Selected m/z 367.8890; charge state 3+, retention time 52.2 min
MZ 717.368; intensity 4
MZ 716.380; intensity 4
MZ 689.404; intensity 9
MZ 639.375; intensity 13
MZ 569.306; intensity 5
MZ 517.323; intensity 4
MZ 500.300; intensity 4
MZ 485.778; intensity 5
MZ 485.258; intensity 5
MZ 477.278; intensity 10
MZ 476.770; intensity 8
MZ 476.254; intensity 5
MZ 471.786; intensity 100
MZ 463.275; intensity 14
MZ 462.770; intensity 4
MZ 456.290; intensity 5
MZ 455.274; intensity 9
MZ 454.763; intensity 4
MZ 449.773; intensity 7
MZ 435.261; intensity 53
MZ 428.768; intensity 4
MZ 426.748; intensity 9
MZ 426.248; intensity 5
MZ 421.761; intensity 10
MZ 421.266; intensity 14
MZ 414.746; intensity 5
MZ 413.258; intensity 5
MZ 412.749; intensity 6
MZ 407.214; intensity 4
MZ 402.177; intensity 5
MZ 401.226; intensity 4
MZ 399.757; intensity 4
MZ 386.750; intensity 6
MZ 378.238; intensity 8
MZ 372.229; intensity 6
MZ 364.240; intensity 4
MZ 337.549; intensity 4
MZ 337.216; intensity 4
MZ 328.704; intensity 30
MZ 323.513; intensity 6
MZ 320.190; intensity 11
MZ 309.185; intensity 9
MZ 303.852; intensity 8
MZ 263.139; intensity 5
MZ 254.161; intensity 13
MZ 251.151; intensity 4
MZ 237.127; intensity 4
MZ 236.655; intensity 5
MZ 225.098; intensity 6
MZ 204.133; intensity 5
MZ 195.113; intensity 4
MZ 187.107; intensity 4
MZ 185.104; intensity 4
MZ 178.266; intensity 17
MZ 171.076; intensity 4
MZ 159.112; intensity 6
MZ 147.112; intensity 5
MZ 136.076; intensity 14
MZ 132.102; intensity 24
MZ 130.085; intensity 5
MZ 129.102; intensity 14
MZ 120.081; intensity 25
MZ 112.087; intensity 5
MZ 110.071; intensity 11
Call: PRFVRVNTL
Estimated probability: 0.99
Error: -0.3 ppm; Backbone bonds with an ion: 7 of 8; Neutral mass: 1100.645 Da
Assignments: R-NH3 immonium (112.087), F immonium (120.081), y1 (132.102), b2 (254.161), b5-NH3++ (320.190), b5++ (328.704), b6++ (378.238), b3 (401.226), b7-NH3++ (426.748), b7++ (435.261), b8++ (485.778), b4 (500.300), b5-NH3 (639.375)

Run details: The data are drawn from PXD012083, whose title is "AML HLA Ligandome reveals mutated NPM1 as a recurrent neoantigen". The sample comes from Homo sapiens. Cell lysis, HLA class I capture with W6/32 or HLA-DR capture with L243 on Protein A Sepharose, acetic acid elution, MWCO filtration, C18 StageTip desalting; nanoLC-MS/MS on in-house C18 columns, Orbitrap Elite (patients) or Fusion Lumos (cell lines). Conditions of this sample: clinical group: acute myeloid leukemia; extract: HLA-bound peptides (immunoprecipitation). Prep note: protease digestion skipped. Spectra were acquired by HCD fragmentation.